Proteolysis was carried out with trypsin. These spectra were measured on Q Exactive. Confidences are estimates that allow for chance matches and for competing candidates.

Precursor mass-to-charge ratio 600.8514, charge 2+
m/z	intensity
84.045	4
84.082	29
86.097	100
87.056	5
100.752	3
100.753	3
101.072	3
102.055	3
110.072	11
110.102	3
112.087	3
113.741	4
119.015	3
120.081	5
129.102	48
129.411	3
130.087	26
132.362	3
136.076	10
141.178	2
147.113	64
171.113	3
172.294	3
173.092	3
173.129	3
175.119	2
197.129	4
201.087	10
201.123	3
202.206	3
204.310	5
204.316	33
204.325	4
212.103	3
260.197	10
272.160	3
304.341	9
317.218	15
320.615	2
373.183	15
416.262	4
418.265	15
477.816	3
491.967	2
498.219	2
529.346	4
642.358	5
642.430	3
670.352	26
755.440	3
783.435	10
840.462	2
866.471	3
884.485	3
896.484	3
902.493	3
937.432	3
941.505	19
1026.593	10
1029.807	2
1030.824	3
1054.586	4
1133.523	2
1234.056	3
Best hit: RTDSPLLTGLK
Confidence in the match: 99%
Modified residues: none | Elemental formula: C52H93N15O17 | Calculated mass: 1199.6874 Da | Error: +0.7 ppm | Bonds covered: 6 of 10 | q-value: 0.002 | Residues the ladder does not order: R1-D3, S4-L6
Assigned peaks: [(84.08, "imm. K-NH3"), (86.10, "imm. L/I"), (112.09, "imm. R-NH3"), (129.10, "y(1)-H2O"), (130.09, "y(1)-NH3"), (147.11, "y(1)"), (171.11, "int GL"), (260.20, "y(2)"), (272.16, "int LTG"), (317.22, "y(3)"), (373.18, "b(3)"), (418.27, "y(4)"), (642.36, "a(6)"), (670.35, "b(6)"), (755.44, "a(7)"), (783.44, "b(7)"), (866.47, "b(8)-H2O"), (884.49, "b(8)"), (941.51, "b(9)"), (1026.59, "a(10)"), (1054.59, "b(10)")]